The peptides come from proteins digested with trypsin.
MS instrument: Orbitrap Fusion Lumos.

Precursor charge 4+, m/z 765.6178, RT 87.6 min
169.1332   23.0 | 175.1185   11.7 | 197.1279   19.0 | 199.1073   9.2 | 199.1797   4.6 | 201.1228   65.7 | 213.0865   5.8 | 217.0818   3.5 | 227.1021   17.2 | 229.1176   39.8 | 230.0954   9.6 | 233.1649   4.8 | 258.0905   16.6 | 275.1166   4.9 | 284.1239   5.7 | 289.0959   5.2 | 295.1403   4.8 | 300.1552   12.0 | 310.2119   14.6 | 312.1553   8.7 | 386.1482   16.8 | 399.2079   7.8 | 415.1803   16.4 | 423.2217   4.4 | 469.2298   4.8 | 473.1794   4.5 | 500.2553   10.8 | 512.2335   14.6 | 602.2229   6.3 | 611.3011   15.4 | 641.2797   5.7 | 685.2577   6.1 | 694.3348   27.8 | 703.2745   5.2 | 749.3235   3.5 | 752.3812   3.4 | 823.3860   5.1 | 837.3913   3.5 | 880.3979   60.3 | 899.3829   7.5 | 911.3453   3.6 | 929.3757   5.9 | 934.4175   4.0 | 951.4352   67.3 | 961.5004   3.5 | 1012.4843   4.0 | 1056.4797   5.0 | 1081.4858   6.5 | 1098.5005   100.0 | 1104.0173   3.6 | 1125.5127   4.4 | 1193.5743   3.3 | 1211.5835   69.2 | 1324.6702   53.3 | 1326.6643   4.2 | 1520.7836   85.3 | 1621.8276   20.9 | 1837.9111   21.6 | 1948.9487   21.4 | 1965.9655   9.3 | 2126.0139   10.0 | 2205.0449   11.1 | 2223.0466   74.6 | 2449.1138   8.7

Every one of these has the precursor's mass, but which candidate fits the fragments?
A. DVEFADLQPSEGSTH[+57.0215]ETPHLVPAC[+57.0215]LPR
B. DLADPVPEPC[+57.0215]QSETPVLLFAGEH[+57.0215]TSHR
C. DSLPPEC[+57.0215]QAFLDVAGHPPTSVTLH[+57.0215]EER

B fits best. For the b and y ions, the match counts are 1 for A, 22 for B and 1 for C.

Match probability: 90%
Fragment matches: {"y9": 1098.5005, "y13": 1520.7836, "y19": 2223.0466, "y10": 1211.5835, "y8": 951.4352, "a2": 201.1228, "y7": 880.3979, "y11": 1324.6702, "b2": 229.1176, "y5": 694.3348, "internal-PV-CO": 169.1332, "y16": 1837.9111, "y17-NH3": 1948.9487, "y14": 1621.8276, "internal-PV": 197.1279, "internal-PE": 227.1021, "internal-PC[+57.0215]Q": 386.1482, "internal-PC[+57.0215]": 258.0905, "b4": 415.1803, "b6": 611.3011, "b5": 512.2335, "internal-PVL": 310.2119, "b3": 300.1552, "y1": 175.1185, "y19-H2O": 2205.0449, "y4": 500.2553, "y18": 2126.0139, "internal-PC[+57.0215]-CO": 230.0954, "y17": 1965.9655, "internal-TP": 199.1073, "internal-DPV": 312.1553, "y3": 399.2079, "y9-NH3": 1081.4858, "internal-PC[+57.0215]QSE": 602.2229, "internal-DP": 213.0865, "internal-ADP": 284.1239, "internal-C[+57.0215]Q": 289.0959, "y6": 823.3860, "internal-PC[+57.0215]QS": 473.1794, "internal-PVPE": 423.2217, "y8-NH3": 934.4175, "b8": 837.3913, "internal-SE": 217.0818, "y13-NH3²⁺": 752.3812, "y10-H2O": 1193.5743}